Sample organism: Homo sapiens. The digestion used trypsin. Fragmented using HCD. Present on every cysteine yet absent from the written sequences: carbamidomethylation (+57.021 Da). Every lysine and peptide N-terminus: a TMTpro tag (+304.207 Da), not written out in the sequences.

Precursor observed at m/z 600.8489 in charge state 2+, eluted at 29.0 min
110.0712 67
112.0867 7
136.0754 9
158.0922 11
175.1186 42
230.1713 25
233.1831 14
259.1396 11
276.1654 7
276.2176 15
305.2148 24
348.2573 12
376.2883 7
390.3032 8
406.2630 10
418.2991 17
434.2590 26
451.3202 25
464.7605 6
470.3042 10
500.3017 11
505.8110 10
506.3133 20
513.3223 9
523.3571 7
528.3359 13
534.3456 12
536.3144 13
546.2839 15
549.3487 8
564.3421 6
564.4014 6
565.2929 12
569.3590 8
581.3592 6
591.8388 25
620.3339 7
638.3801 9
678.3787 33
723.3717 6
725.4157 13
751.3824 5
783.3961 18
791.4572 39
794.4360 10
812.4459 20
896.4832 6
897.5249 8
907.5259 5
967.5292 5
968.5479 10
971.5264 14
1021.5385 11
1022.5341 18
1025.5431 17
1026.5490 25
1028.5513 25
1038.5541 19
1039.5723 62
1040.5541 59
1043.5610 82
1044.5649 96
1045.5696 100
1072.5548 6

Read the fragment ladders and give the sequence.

The precursor's neutral mass is 1199.683 Da, given m/z 600.8489 and charge 2+.

y fragments, read from the C-terminus, starting with one water and one proton (19.018):
y1 175.1186: +156.1008 = R
y2 276.1654: +101.0468 = T
y 620.3339: +344.1685 = an unread stretch
y 783.3961: +163.0622 = Y
Gap from the last y ion to MH+: 417.29 = L/I with the terminal +304.21

The b-ion series, read from the N-terminus, with a start of 1.007 (one proton):
b1 418.2991: +417.2918 = L/I with the terminal +304.21
b2 581.3592: +163.0601 = Y
b3 638.3801: +57.0209 = G
b4 725.4157: +87.0356 = S
b5 812.4459: +87.0302 = S
Subtract the last b ion from the whole peptide (MH+, less water): 370.23 = an unread stretch

Given the precursor mass, the b ion at 812.4459 and the y ion at 276.1654 break bonds that are 113.09 apart: L/I

So the match is LYGSSLTR, and its mass works out to 1199.683 Da. Telling L from I takes more than these masses.

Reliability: 99%
What each peak is:
112.09  imm. R-NH3
136.08  imm. Y
158.09  y1-NH3
175.12  y1
259.14  y2-NH3
276.17  y2
305.21  cleaved tag
390.30  a1
418.30  b1
546.28  y5-NH3
581.36  b2
591.84  p-H2O(2+)
620.33  y6
638.38  b3
725.42  b4
783.40  y7
794.44  b5-H2O
812.45  b5
907.53  b6-H2O